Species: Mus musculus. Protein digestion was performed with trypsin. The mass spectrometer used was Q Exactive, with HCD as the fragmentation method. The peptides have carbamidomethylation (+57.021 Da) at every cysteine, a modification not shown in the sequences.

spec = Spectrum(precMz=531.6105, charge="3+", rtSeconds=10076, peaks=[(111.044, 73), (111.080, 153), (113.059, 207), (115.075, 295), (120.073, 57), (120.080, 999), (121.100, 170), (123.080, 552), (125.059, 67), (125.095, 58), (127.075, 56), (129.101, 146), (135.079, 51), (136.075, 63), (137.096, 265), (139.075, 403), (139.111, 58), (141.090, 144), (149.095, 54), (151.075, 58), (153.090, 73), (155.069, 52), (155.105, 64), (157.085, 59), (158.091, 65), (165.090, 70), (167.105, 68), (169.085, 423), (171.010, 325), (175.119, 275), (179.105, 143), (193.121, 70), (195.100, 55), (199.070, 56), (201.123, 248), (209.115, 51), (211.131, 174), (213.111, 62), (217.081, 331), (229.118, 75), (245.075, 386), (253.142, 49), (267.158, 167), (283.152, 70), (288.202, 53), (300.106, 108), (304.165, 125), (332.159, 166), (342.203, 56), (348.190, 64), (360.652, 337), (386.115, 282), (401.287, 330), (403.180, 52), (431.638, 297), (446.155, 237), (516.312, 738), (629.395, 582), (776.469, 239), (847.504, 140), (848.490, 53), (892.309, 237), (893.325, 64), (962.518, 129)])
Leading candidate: DEVSSLDAFLDLIR
Probability: 99%
Chemical formula: C70H113N17O25
Calculated monoisotopic mass: 1591.8094 Da
Mass error: +0.2 ppm
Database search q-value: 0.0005
Source protein: Excitatory amino acid transporter 2 (Slc1a2, P43006)
Taxon: Mus musculus
Peptide ends: one end was not made by the enzyme
Order not fixed by the main ion series: D1-E2, V3-L6
Identified fragments: 120.080 is imm F, 158.091 is y1-17, 175.119 is y1, 217.081 is a2, 245.075 is b2, 288.202 is y2, 342.203 is internal LDL, 401.287 is y3, 403.180 is internal EVSS, 516.312 is y4, 629.395 is y5, 776.469 is y6, 847.504 is y7, 962.518 is y8